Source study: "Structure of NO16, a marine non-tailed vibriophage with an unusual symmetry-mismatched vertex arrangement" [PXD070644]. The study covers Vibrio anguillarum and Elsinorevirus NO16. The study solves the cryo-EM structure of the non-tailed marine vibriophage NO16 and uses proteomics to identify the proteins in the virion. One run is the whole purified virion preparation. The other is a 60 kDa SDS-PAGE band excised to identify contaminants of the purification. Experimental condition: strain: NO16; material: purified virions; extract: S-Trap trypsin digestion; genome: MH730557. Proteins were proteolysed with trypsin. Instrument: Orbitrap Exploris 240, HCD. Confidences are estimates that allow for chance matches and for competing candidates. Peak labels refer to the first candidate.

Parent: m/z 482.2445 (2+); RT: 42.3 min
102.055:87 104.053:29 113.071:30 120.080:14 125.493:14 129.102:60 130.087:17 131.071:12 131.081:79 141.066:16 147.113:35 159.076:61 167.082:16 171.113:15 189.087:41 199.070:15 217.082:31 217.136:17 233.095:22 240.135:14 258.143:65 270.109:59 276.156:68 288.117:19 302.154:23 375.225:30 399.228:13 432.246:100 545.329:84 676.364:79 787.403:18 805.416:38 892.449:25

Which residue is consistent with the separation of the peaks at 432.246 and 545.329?
The difference is 113.083, which corresponds to leucine or isoleucine (L/I), residue mass 113.084.

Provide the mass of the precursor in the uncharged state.
962.474 Da [(m/z − 1.00728) × 2].

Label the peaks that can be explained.
147.11,y1
276.16,y2
375.23,y3
432.25,y4
545.33,y5
676.36,y6
805.42,y7
892.45,y8
159.08,b2
288.12,b3
129.10,y1-18
130.09,y1-17
258.14,y2-18
787.40,y7-18
141.07,b2-18
270.11,b3-18
131.08,a2
171.11,int. LG
189.09,int. SE-28
199.07,int. SE-18
217.08,int. SE
302.15,int. MLG
399.23,int. LGVE
102.06,immonium E
104.05,immonium M

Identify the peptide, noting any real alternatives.
ASEMLGVEK
Conf.: 0.99
Lower-ranked matches: none in contention

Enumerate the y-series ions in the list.
y1, y2, y3, y4, y5, y6, y7 and y8.

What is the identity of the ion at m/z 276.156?
m/z: 276.156 | Ion: y2 | Description: the last 2 residues (EK), charge 1+

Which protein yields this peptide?
T4 beta protein (EAY07_15965, A0AAW4ABG1, Vibrio anguillarum), residues 16 to 24 (not unique: other genes encoding it, 2).

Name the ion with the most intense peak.
The ion observed at m/z 432.246 is y4. It represents the last 4 residues (GVEK), charge 1+.